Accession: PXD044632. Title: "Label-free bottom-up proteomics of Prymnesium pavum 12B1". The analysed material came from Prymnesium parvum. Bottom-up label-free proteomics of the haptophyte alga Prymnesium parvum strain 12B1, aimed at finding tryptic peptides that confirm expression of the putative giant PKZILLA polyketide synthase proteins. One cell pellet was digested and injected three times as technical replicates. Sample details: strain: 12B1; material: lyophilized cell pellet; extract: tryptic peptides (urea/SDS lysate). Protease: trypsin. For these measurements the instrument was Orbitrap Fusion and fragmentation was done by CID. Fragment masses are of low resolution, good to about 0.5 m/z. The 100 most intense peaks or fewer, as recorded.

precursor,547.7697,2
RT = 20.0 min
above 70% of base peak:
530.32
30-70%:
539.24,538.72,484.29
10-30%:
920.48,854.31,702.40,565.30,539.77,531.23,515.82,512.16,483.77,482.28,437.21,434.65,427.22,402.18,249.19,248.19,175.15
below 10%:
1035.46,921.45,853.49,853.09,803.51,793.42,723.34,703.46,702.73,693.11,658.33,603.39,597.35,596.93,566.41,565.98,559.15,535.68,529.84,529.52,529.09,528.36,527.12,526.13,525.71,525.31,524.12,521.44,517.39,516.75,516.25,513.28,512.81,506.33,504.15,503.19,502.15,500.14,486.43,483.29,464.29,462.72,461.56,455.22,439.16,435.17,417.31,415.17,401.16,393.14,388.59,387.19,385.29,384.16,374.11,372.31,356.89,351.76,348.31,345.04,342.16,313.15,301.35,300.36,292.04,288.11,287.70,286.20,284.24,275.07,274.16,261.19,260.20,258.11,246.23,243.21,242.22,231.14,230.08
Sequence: AGYTHQYVR (99%)
PTMs: none
Elemental formula: C49H71N15O14
Calculated mass: 1093.5305 Da
Precursor mass error: -5.2 ppm
Matched intensity: 33%
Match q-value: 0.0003
From protein: Amine oxidase (AB1Y20_014544, A0AB34IAU5)
Residues: 492-500
Protein's organism: Prymnesium parvum
Precursor neutral mass: 1093.525 Da
Fragment matches:
- 175.15: y1
- 393.14: b4
- 402.18: y6 2+ or b7-H2O 2+
- 437.21: y3
- 483.77: y7 2+
- 512.16: b5-H2O or y8 2+
- 530.32: b5
- 531.23: b5 13C
- 538.72: precursor-H2O 2+
- 565.30: y4
- 658.33: b6
- 702.40: y5
- 920.48: b8
- 921.45: b8 13C